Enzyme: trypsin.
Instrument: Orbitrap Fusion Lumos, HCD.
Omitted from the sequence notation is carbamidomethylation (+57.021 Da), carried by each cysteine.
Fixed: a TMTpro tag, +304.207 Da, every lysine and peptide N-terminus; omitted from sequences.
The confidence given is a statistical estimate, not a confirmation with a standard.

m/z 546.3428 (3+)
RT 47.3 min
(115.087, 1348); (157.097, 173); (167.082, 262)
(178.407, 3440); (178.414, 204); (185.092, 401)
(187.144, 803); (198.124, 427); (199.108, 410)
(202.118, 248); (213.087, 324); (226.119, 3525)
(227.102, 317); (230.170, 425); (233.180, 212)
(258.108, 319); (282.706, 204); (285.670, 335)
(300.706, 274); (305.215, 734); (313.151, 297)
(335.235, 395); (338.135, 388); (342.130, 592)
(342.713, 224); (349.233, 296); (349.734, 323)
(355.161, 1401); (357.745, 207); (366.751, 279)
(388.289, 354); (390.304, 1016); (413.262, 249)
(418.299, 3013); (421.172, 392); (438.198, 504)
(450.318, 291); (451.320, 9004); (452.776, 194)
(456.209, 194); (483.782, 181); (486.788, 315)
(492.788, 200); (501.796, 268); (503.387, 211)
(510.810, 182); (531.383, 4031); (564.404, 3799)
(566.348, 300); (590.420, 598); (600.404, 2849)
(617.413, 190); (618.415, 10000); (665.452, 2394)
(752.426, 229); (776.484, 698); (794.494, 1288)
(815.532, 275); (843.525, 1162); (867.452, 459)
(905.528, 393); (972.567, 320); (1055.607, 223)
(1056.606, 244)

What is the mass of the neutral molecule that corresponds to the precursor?
First m/z − 1.00728, then × 3: 1636.007 Da.

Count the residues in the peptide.
The peptide has 9 residues.

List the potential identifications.
ILSPQETLK
Confidence: 0.99
Not ruled out: n/a

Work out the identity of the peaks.
618.415 -> b3, 451.320 -> y1, 531.383 -> b2, 564.404 -> y2, 226.119 -> int. PQ, 418.299 -> b1, 600.404 -> b3-H2O, 665.452 -> y3, 355.161 -> int. PQE, 794.494 -> y4, 843.525 -> b5, 390.304 -> a1, 305.215 -> tag ion, 776.484 -> y4-H2O, 590.420 -> a3, 198.124 -> int. PQ-CO, 185.092 -> int. SP, 905.528 -> y5-NH3, 972.567 -> b6, 258.108 -> int. QE, 313.151 -> int. SPQ, 815.532 -> a5, 501.796 -> y6-NH3++, 167.082 -> int. SP-H2O, 1056.606 -> b7-H2O iso1, 1055.607 -> b7-H2O, 503.387 -> a2, 282.706 -> y2++, 456.209 -> int. PQET, 452.776 -> y5-H2O++, 157.097 -> int. SP-CO